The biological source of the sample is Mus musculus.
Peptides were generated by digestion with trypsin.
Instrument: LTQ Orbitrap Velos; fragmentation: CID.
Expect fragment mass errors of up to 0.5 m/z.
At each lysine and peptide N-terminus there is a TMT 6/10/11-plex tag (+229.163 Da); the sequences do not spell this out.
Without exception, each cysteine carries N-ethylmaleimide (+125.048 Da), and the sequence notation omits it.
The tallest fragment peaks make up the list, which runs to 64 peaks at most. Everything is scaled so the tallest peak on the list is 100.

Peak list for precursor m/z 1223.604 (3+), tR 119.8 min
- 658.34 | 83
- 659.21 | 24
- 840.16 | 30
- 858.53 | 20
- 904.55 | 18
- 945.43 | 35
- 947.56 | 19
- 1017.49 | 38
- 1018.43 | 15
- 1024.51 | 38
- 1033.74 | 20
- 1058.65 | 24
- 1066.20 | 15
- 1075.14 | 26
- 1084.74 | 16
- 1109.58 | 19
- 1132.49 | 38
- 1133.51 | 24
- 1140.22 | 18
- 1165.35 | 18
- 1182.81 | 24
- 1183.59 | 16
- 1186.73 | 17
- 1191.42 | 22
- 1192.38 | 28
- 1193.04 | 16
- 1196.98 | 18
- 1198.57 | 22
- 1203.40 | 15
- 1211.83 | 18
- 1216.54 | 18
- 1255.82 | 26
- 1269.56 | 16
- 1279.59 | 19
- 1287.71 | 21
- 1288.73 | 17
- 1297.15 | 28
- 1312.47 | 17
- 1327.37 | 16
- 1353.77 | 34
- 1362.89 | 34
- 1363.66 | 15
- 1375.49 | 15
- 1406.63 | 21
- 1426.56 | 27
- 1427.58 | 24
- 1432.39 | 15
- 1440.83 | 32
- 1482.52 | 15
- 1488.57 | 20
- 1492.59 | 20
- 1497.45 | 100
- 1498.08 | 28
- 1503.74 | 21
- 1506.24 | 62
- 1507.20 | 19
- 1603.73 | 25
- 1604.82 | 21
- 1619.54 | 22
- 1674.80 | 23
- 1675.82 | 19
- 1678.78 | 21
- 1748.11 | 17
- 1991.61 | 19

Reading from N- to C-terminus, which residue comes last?
R (arginine).

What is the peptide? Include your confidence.
#1 SDDELLDDFFHDQSTATSQAGTLSSIPTALTR - 99%

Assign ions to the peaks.
658.34 -> y6, 659.21 -> y6 isotope, 840.16 -> b12++, 858.53 -> y8, 945.43 -> y9, 947.56 -> b14++, 1017.49 -> b7, 1018.43 -> b7 isotope, 1024.51 -> b16-H2O++, 1033.74 -> b16++, 1058.65 -> y10, 1075.14 -> b17-H2O++, 1132.49 -> b8, 1133.51 -> b8 isotope, 1191.42 -> b19++, 1198.57 -> y12-H2O, 1216.54 -> y12, 1255.82 -> b21++, 1269.56 -> y24++ or y13-H2O, 1279.59 -> b9, 1287.71 -> y13, 1288.73 -> y13 isotope, 1297.15 -> b22-H2O++, 1353.77 -> b23-H2O++, 1362.89 -> b23++, 1406.63 -> b24++, 1426.56 -> b10, 1427.58 -> b10 isotope, 1440.83 -> y27++, 1497.45 -> y28++, 1506.24 -> b26++, 1603.73 -> y16, 1604.82 -> y16 isotope, 1619.54 -> y30++, 1674.80 -> y17, 1675.82 -> y17 isotope, 1678.78 -> b12, 1748.11 -> b31++

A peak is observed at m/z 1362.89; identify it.
The ion observed at m/z 1362.89 is b23++. It represents the first 23 residues (SDDELLDDFFHDQSTATSQAGTL), charge 2+.